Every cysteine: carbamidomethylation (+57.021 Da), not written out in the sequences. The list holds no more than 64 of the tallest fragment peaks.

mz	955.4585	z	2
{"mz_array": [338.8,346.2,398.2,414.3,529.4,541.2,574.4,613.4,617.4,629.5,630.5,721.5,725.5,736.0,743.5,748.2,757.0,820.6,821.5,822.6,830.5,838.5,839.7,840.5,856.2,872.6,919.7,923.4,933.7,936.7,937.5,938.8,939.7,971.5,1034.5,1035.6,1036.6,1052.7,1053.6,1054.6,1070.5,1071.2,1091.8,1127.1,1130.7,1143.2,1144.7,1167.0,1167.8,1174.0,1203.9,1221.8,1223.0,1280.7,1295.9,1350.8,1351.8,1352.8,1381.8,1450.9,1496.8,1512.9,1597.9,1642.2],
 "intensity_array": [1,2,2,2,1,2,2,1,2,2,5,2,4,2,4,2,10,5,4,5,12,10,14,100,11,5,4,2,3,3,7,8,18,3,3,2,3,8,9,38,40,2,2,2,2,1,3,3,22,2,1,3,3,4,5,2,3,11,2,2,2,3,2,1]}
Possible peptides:
  SYFCGQLDVPLTDTGTK[+8.0142] 99%
Modified residues: a heavy SILAC label on K17; Chemical formula: C77[13C]6H128N18[15N]2O29S; Theoretical neutral mass: 1908.9019 Da; Precursor error: +0.3 ppm; Explained intensity: 70%; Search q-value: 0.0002; Organism: Staphylococcus aureus; Order not shown by the fragments: S1-Y2, P10-L11, G15-K17
Annotation: y5+ at 529.4; y6+ at 630.5; y14++ at 757.0; y8-H2O+ at 822.6; y15++ at 830.5; b7-H2O+ at 838.5; y8+ at 840.5; y9+ at 939.7; b8+ at 971.5; y10-H2O+ at 1036.6; b9-H2O+ at 1052.7; b9-NH3+ at 1053.6; y10+ at 1054.6; b9+ at 1070.5; y11+ at 1167.8; b11+ at 1280.7; y12+ at 1295.9; y13+ at 1352.8; b12+ at 1381.8; b13+ at 1496.8; y14+ at 1512.9; b14+ at 1597.9

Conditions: Taxonomy: Staphylococcus aureus subsp. aureus str. Newman. Conditions of this sample: strain: Newman; material: cells; medium: chemically defined medium without methionine; treatment: methionine addition after methionine deprivation; dose: 10 mM methionine. Proteolysis: trypsin. Fragment m/z values are accurate only to about 0.5.